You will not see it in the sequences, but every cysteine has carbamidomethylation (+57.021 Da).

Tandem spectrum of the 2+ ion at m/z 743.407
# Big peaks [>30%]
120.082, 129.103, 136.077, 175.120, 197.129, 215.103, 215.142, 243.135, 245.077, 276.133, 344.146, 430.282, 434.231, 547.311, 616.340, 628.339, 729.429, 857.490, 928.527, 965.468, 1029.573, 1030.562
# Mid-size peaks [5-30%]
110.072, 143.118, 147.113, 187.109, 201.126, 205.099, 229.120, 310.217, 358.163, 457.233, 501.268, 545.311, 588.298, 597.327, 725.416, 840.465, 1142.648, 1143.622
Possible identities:
  VDQ(+0.98)LTAQLADLAAR	high, 99%
Modified residues: deamidation on Q3; Monoisotopic mass: 1484.7835 Da; Share of listed intensity explained: 61%; Bond coverage: 10 of 13; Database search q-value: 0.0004
Assignments: 175.120 -> y1 | 187.109 -> a2 | 197.129 -> internal LT-H2O | 201.126 -> internal DL-CO | 215.103 -> b2 | 215.142 -> internal LT | 229.120 -> internal DL | 243.135 -> internal Q(+0.98)L | 245.077 -> internal DQ(+0.98) | 344.146 -> b3 | 358.163 -> internal DQ(+0.98)L | 430.282 -> y4 | 457.233 -> b4 | 545.311 -> y5 | 616.340 -> y6 | 729.429 -> y7 | 840.465 -> y8-NH3 | 857.490 -> y8 | 928.527 -> y9 | 1029.573 -> y10 | 1142.648 -> y11

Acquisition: Species: Homo sapiens. Conditions of this sample: material: kidney biopsy, formalin-fixed paraffin-embedded; clinical group: focal segmental glomerulosclerosis (children). The peptides result from digestion with trypsin. Instrument: Q Exactive HF (fragmentation by HCD).